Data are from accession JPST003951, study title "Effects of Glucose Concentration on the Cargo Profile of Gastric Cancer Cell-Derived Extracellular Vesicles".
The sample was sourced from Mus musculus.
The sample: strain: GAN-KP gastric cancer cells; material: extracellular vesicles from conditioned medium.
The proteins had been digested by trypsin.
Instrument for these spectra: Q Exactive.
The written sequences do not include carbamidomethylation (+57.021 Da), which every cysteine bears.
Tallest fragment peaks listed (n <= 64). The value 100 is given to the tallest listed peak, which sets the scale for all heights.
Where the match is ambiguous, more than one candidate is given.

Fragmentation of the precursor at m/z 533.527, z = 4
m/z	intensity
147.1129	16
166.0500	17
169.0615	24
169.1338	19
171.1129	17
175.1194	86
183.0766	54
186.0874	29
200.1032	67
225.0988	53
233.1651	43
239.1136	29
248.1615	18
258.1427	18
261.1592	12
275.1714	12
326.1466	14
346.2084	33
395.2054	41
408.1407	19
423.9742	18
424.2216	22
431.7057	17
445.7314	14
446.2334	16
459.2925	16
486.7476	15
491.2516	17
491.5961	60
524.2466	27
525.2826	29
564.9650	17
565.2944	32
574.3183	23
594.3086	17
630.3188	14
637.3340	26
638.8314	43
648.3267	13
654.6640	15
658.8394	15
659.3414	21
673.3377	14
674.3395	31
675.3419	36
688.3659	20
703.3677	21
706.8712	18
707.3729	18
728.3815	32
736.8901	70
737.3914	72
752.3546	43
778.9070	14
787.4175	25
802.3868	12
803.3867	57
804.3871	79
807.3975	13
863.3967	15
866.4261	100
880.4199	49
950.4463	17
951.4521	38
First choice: GIYSHTPVSQGRPEQYRR
P(correct): 0.90
PTMs: none; Molecular formula: C92H143N31O28; Calculated monoisotopic mass: 2130.0719 Da; Share of listed intensity explained: 26%; Bond coverage: 6 of 17; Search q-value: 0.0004; Organism: Mus musculus; Order not fixed by the main ion series: G1-I2, Y3-H5, S9-R17
Ions assigned:
| m/z | ion |
|---|---|
| 175.1194 | y1 |
| 737.3914 | y12++ iso1 |
| 736.8901 | y12++ |
| 491.5961 | y12+++ |
| 638.8314 | y10++ |
| 728.3815 | y12-NH3++ |
| 525.2826 | y13+++ |
| 787.4175 | y13++ |
| 688.3659 | y11++ |
| 171.1129 | b2 |
| 326.1466 | internal SHT |
| 778.9070 | y13-NH3++ |
| 630.3188 | y10-NH3++ |